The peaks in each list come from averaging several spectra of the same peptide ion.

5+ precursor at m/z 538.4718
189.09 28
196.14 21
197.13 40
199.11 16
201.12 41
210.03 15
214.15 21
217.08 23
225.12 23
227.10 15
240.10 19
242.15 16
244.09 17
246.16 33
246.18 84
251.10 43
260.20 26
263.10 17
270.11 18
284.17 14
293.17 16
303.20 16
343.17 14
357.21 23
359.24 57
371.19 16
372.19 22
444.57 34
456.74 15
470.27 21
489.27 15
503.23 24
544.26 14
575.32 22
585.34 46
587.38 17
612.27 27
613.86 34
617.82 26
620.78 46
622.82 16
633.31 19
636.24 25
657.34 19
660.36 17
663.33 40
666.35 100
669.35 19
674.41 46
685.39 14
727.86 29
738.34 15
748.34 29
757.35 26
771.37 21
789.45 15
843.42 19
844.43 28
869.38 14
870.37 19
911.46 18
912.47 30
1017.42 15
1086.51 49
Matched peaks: 246.18 y_2 | 844.43 y_8 | 617.82 y_11^2+ | 666.35 y_12^2+ | 444.57 y_12^3+ | 242.15 b_2 | 371.19 b_3 | 727.86 b_12^2+ | 771.37 b_13^2+ | 357.21 y_3-H2O | 657.34 y_12-H2O^2+ | 225.12 b_2-NH3 | 738.34 b_6-H2O | 869.38 b_7-H2O | 870.37 b_7-NH3 | 620.78 b_10-H2O^2+ | 214.15 a_2 | 270.11 internal PGD | 343.17 internal QDV | 372.19 internal KQD | 503.23 internal MKQD
Peptide matches:
  QLEQEQMKQDVPSFRPGDTVEVK (prob. 0.90)
Modified residues: none
Formula: C115H186N32O40S
Backbone bonds with an ion: 7 of 22
Protein match: Large ribosomal subunit protein bL19 (rplS, P0A7K6)
Order not shown by the fragments: Q1-L2, Q4-V11, F14-R15, P16-E21, V22-K23

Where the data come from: Species sampled: Escherichia coli. Acquired with HCD fragmentation.